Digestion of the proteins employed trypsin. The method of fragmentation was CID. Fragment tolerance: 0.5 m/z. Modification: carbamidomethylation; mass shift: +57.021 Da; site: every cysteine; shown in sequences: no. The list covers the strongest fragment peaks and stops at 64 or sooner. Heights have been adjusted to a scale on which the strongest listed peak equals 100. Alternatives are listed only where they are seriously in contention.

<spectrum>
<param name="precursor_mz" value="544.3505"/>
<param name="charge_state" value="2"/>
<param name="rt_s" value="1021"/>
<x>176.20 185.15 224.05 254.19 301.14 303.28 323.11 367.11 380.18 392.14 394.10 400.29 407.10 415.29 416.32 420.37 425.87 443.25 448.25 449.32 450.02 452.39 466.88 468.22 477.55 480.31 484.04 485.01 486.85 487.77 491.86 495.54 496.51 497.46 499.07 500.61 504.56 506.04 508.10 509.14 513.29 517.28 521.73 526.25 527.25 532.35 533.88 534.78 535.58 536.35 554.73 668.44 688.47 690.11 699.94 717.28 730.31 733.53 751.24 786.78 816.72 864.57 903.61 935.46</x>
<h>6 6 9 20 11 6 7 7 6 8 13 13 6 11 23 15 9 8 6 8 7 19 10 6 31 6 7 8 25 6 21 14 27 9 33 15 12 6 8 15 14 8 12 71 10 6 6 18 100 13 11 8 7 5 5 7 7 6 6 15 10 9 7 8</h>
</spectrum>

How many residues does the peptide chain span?
Residue count: 10.

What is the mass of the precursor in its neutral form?
Evaluating 2 × (m/z − 1.00728) gives 1086.686 Da.

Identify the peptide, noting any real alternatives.
SPSQK(+6)K(+6)PVAK(+6) [firm, 99%]

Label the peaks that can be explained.
b2+ (185.15), b3-H2O+ (254.19), b4+ (400.29), y4+ (420.37), y8++ (452.39), parent-H2O++ (535.58), y5+ (554.73), b6+ (668.44), y7+ (816.72), b8+ (864.57)

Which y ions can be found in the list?
y4, y5, y7 and y8.